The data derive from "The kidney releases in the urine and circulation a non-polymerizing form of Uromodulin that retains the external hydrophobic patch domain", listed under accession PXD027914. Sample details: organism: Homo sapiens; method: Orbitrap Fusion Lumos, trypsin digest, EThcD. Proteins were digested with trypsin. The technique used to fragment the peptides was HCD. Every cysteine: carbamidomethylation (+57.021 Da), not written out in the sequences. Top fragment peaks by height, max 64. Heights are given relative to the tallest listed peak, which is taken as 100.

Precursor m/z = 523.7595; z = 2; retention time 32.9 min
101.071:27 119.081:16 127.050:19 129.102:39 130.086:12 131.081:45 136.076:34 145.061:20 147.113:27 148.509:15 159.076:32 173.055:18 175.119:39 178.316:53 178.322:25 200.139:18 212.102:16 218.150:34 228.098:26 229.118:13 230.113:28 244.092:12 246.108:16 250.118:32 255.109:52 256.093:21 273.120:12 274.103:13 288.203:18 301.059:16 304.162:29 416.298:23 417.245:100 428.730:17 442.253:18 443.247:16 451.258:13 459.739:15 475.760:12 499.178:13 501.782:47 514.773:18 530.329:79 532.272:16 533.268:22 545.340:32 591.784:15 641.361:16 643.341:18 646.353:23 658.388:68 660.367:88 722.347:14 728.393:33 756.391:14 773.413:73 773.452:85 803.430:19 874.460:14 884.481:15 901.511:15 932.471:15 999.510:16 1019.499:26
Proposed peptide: DGTDQIIER
Estimated confidence: secure
Elemental formula: C42H71N13O18 | Explained intensity: 32% | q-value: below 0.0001
Fragment ions:
175.119  y(1)
304.162  y(2)
417.245  y(3)
530.329  y(4)
658.388  y(5)
773.413  y(6)
874.460  y(7)
173.055  b(2)
274.103  b(3)
641.361  y(5)-NH3
756.391  y(6)-NH3
428.730  y(7)-H2O++
256.093  b(3)-H2O
499.178  b(5)-H2O
145.061  a(2)
246.108  a(3)
101.071  imm(Q)